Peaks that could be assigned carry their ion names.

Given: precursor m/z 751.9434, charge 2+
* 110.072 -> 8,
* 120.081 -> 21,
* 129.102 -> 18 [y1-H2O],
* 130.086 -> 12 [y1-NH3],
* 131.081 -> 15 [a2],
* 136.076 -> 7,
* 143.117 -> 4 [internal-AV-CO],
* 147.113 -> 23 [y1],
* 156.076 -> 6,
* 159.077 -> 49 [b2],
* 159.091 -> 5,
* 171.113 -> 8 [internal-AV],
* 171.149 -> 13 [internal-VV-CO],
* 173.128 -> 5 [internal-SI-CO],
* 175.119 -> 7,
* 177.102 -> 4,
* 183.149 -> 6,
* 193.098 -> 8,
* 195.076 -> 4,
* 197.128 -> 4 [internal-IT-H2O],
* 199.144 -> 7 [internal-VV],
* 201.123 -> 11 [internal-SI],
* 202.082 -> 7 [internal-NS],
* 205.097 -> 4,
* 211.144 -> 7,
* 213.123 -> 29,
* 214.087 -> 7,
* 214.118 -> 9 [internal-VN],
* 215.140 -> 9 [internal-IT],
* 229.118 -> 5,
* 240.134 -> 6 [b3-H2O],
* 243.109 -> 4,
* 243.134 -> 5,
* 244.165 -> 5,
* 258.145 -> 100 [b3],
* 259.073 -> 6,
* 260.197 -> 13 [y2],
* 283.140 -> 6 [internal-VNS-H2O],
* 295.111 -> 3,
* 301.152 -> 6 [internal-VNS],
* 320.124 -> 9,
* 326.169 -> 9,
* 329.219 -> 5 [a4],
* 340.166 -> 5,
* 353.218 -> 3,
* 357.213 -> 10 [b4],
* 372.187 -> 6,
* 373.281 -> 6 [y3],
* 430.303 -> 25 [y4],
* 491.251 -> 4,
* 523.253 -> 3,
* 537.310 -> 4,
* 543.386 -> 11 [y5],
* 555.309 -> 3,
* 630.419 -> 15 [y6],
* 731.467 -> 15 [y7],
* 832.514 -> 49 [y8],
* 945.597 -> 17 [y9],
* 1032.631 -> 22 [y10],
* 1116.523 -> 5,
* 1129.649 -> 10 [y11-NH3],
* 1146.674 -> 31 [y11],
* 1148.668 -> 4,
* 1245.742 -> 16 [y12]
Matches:
1. SAVVNSITTSLGLLK	0.99
Precursor mass error: +0.5 ppm; Explained intensity: 73%; Bond coverage: 13 of 14; Observed mass: 1501.872 Da

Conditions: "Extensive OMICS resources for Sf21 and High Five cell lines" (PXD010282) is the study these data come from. The study's record names Spodoptera frugiperda and Trichoplusia ni. The sample: strain: Sf21; material: cells; extract: tryptic peptides, high pH reversed-phase prefractionated; method: MaxQuant Andromeda peak list, HCD FTMS. The digestion used trypsin. These are deconvoluted peaks, so an ion of higher charge, the precursor included, can appear at its 1+ m/z.